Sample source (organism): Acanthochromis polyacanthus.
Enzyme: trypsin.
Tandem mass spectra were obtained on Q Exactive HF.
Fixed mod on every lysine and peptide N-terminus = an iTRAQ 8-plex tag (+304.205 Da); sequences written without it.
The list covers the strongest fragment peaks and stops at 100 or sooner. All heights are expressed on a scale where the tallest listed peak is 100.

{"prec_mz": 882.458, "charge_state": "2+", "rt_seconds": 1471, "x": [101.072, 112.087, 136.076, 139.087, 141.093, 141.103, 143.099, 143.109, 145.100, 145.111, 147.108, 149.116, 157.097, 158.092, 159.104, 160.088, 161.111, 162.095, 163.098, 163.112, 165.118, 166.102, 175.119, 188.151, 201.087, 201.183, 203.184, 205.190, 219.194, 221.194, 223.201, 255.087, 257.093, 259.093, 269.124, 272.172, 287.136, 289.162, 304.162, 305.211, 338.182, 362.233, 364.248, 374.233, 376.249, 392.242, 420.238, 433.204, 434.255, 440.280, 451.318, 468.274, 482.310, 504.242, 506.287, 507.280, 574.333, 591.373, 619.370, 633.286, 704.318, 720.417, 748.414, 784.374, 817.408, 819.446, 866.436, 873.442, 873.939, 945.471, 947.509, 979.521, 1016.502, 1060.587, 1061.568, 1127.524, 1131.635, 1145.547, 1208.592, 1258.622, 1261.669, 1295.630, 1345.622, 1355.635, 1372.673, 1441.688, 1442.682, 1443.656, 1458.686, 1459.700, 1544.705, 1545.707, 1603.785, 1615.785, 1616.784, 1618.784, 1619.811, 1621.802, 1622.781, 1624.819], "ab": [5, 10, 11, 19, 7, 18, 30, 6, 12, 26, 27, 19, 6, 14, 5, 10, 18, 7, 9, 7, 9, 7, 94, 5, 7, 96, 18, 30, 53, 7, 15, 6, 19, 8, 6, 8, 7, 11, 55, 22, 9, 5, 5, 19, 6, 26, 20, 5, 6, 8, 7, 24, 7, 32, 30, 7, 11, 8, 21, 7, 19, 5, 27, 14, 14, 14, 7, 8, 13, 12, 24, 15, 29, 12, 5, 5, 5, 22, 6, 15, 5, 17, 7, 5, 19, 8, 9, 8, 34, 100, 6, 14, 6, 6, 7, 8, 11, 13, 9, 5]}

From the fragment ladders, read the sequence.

A neutral mass of 1762.901 Da follows from the precursor at m/z 882.458 with charge 2+.

y series from the C-terminal end, starting value H2O + H+ (19.018):
y1 175.119: +156.101 = R
y2 304.162: +129.043 = E
y3 433.204: +129.042 = E
y4 504.242: +71.038 = A
y5 633.286: +129.044 = E
y6 704.318: +71.032 = A
y7 817.408: +113.090 = L/I
y8 945.471: +128.063 = Q
y9 1016.502: +71.031 = A
y10 1145.547: +129.045 = E
y11 1258.622: +113.075 = L/I
y12 1372.673: +114.051 = N
Step from the final y ion to the whole peptide (MH+): 391.24 = S with the terminal +304.21

b fragments, read from the N-terminus, starting with one proton (1.007):
b1 392.242: +391.235 = S with the terminal +304.21
b2 506.287: +114.045 = N
b3 619.370: +113.083 = L/I
b4 748.414: +129.044 = E
b5 819.446: +71.032 = A
b6 947.509: +128.063 = Q
b7 1060.587: +113.078 = L/I
b8 1131.635: +71.048 = A

The peptide SNLEAQIAEAEER is the match, with a theoretical mass of 1762.900 Da. The masses do not tell L from I, so that choice is not read from the ladders.

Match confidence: 99%
Peak assignments: immonium Q = 101.07; immonium R-NH3 = 112.09; y1-NH3 = 158.09; y1 = 175.12; y2-NH3 = 287.14; y2 = 304.16; tag ion = 305.21; a1 = 364.25; b1 = 392.24; y3 = 433.20; y4 = 504.24; b2 = 506.29; a3 = 591.37; b3 = 619.37; y5 = 633.29; y6 = 704.32; a4 = 720.42; b4 = 748.41; y7 = 817.41; b5 = 819.45; p-H2O 2+ = 873.44; p-NH3 2+ = 873.94; y8 = 945.47; b6 = 947.51; y9 = 1016.50; b7 = 1060.59; y10-H2O = 1127.52; b8 = 1131.64; y10 = 1145.55; y11 = 1258.62; y12-NH3 = 1355.64; y12 = 1372.67